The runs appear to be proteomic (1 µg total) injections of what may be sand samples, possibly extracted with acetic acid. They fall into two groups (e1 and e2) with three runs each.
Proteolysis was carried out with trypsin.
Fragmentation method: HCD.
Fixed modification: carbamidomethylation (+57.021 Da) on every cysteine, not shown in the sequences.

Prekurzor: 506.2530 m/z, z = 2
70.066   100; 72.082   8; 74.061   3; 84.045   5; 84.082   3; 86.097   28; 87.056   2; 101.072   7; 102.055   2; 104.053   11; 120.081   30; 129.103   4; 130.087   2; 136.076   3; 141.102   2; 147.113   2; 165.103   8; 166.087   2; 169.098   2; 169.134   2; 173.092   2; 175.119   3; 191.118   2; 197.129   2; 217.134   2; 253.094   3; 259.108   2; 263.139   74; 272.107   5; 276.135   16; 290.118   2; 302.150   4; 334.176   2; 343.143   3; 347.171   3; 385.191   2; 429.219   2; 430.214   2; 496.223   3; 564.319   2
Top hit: FQIGMTAPF
Confidence: 0.95
Theoretical neutral mass: 1010.4895 Da
Error: +1.9 ppm
Explained intensity: 82%
Bond coverage: 4 of 8
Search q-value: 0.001
Peptide ends: one end was not made by the enzyme
Stretches of unproven order: F1-Q2, I3-T6
Annotated peaks: {"imm. P": 70.066, "imm. T": 74.061, "imm. Q-17": 84.045, "imm. L/I": 86.097, "imm. Q": 101.072, "imm. M": 104.053, "imm. F": 120.081, "internal AP-28": 141.102, "y1": 166.087, "internal AP": 169.098, "internal TA": 173.092, "b2-17": 259.108, "y2": 263.139, "internal GMT-18": 272.107, "b2": 276.135, "internal GMT": 290.118, "y3": 334.176, "b4-17": 429.219, "internal QIGM": 430.214}